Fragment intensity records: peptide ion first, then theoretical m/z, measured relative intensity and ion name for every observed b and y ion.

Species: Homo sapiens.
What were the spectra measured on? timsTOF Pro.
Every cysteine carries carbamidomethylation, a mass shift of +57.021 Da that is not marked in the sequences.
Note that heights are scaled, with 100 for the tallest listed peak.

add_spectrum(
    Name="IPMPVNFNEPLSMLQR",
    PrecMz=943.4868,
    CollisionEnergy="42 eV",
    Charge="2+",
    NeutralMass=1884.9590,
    peaks=[(211.144,100,"b2"),(1087.556,93,"y9"),(547.302,86,"y4"),(342.185,84,"b3"),(844.471,68,"y7"),(1544.789,62,"y13"),(303.178,61,"y2"),(634.334,59,"y5"),(973.514,58,"y8"),(439.237,52,"b4"),(1348.668,40,"y11"),(538.306,38,"b5"),(747.418,38,"y6"),(1042.503,35,"b9"),(652.349,32,"b6"),(799.417,30,"b7"),(1234.625,12,"y10"),(913.460,6,"b8")]
)

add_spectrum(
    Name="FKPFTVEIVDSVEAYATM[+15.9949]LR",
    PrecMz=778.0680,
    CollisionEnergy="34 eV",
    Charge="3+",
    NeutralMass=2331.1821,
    peaks=[(841.424,100,"y7"),(536.286,59,"y4"),(962.535,50,"b8"),(607.323,48,"y5"),(1271.594,48,"y11"),(1069.535,32,"y9")]
)

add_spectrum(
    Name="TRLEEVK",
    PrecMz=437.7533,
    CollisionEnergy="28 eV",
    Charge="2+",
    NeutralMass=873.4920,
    peaks=[(629.325,100,"b5"),(500.283,38,"b4"),(258.156,16,"b2"),(728.394,14,"b6"),(246.181,12,"y2"),(371.240,10,"b3"),(617.350,10,"y5"),(773.452,7,"y6"),(504.266,4,"y4")]
)

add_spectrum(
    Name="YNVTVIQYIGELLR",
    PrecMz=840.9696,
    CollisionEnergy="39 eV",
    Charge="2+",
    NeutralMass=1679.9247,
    peaks=[(278.114,100,"b2"),(377.182,93,"b3"),(478.230,86,"b4"),(577.298,69,"b5"),(991.557,67,"y8"),(530.330,61,"y4"),(1104.641,60,"y9"),(587.351,50,"y5"),(1304.757,48,"y11"),(700.435,48,"y6"),(690.382,39,"b6"),(818.441,33,"b7"),(863.499,17,"y7")]
)

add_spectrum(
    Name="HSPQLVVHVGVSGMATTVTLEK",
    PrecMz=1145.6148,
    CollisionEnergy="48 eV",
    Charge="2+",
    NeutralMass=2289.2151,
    peaks=[(490.287,100,"y4"),(1293.672,85,"y13"),(761.430,67,"b7"),(322.151,45,"b3"),(563.294,44,"b5"),(862.488,38,"y8"),(1137.582,31,"y11"),(997.558,23,"b9"),(898.489,6,"b8")]
)

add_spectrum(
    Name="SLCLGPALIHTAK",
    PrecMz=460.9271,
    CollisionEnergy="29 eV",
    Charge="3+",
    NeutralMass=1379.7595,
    peaks=[(425.761,100,"y8 2+"),(454.272,84,"y9 2+"),(456.257,83,"y4"),(753.462,82,"y7"),(319.198,80,"y3"),(907.536,76,"y9"),(361.154,73,"b3"),(682.425,60,"y6"),(1020.620,45,"y10"),(699.349,41,"b7"),(850.515,39,"y8"),(569.341,29,"y5")]
)

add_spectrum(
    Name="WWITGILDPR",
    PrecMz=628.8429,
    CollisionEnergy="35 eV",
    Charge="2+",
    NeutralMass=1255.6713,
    peaks=[(670.388,100,"y6"),(771.436,100,"y7"),(272.172,91,"y2"),(613.367,90,"y5"),(587.298,65,"b4"),(1070.599,48,"y9"),(486.250,44,"b3"),(884.520,38,"y8")]
)

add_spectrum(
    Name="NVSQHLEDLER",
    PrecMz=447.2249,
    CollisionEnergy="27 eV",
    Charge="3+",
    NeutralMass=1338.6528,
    peaks=[(563.778,100,"y9 2+"),(456.233,78,"y7 2+"),(462.215,76,"b8 2+"),(911.458,61,"y7"),(661.315,56,"y5"),(532.273,53,"y4"),(304.162,51,"y2"),(774.399,34,"y6"),(417.246,31,"y3")]
)

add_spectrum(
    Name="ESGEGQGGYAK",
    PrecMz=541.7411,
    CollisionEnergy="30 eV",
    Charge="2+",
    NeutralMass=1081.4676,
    peaks=[(495.256,100,"y5"),(809.379,79,"y8"),(218.150,73,"y2"),(866.400,50,"y9"),(588.226,48,"b6"),(953.432,35,"y10"),(680.336,31,"y7")]
)

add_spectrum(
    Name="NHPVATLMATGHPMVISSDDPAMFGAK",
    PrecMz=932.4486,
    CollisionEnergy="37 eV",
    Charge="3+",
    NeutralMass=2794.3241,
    peaks=[(935.477,100,"b9"),(615.806,86,"b12 2+"),(1272.618,84,"y25 2+"),(252.109,64,"b2"),(1125.488,60,"y11"),(721.370,55,"y7"),(864.440,44,"b8"),(980.474,42,"b19 2+"),(879.445,41,"b17 2+"),(422.240,31,"y4"),(966.453,27,"y19 2+"),(1230.605,18,"b12")]
)

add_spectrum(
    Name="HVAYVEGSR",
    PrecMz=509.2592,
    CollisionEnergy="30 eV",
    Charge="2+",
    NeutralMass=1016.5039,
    peaks=[(781.384,100,"y7"),(880.452,51,"y8"),(237.135,44,"b2"),(319.172,28,"y3"),(448.215,15,"y4"),(547.283,15,"y5"),(710.347,3,"y6")]
)

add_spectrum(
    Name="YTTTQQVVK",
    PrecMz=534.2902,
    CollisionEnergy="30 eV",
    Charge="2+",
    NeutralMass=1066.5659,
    peaks=[(246.181,100,"y2"),(803.462,91,"y7"),(904.510,64,"y8"),(595.272,61,"b5"),(601.367,59,"y5"),(702.414,51,"y6"),(723.331,19,"b6")]
)